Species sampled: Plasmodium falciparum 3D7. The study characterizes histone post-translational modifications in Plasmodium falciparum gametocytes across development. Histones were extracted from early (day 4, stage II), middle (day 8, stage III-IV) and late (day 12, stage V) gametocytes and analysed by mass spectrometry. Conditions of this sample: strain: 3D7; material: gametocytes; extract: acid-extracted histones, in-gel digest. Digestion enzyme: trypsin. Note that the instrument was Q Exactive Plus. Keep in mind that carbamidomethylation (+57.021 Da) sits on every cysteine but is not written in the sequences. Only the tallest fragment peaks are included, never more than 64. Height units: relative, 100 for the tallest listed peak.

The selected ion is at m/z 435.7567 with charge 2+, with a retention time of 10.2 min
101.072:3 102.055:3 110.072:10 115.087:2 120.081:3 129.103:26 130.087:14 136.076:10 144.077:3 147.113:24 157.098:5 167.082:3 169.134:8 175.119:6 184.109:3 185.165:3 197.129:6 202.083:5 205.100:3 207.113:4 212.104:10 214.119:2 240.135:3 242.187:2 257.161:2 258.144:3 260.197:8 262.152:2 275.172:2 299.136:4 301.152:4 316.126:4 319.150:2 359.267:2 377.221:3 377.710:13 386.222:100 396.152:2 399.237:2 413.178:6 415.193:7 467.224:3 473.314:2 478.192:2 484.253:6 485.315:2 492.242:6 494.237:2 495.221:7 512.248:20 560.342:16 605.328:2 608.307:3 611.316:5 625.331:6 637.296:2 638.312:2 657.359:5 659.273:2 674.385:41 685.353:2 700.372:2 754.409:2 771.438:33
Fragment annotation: 386.22 y7++, 674.39 y6, 771.44 y7, 129.10 y1-H2O, 147.11 y1, 512.25 b5, 560.34 y5, 130.09 y1-NH3, 377.71 y7-NH3++, 212.10 int(PN), 260.20 y2, 169.13 a2, 415.19 int(NSNV), 495.22 b5-NH3, 484.25 a5, 413.18 int(PNSN), 625.33 int(PNSNVI), 197.13 b2, 202.08 int(NS), 657.36 y6-NH3, 611.32 b6, 301.15 int(SNV), 299.14 int(PNS), 316.13 int(NSN), 377.22 y7-H2O++, 184.11 int(PN-CO), 494.24 b5-H2O, 214.12 int(NV), 754.41 y7-NH3, 359.27 y3, 242.19 y2-H2O, 473.31 y4
Peptide call: VPNSNVIK (very high, 99%)
Mods: none; Elemental formula: C38H67N11O12; Bonds covered: 7 of 7; From protein: Nucleosome assembly protein (PF3D7_1203700, Q8I608); Location: 234-241; Measured neutral mass: 869.499 Da; Residues the ladder does not order: none